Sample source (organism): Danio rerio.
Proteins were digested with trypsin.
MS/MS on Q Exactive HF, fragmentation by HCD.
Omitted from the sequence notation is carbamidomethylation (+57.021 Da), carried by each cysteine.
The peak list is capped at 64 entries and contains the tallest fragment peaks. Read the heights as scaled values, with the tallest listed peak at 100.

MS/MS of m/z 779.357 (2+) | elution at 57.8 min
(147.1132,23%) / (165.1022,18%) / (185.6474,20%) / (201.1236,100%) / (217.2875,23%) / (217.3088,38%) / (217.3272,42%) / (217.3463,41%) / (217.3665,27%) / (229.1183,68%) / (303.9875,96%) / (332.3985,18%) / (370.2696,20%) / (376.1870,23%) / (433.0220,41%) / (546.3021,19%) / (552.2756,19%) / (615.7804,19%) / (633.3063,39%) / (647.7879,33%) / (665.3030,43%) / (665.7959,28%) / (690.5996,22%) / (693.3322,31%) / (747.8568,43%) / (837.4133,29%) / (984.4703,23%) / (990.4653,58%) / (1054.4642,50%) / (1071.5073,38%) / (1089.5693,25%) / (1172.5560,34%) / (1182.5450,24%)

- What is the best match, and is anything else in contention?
  1. DIFQDM[+15.9949]VM[+15.9949]YHVK (very high, 99%)

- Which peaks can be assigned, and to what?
  147.1132: y1
546.3021: y4
693.3322: y5
1054.4642: y8
1182.5450: y9
665.3030: y10^2
229.1183: b2
376.1870: b3
990.4653: y8-64
633.3063: y10-64^2
201.1236: a2

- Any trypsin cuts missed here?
  None were missed.

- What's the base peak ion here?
  The peak at m/z 201.1236 is assigned to a2, which represents the first 2 residues (DI), charge 1+, minus CO.

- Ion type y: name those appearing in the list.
  y1, y4, y5, y8, y9 and y10.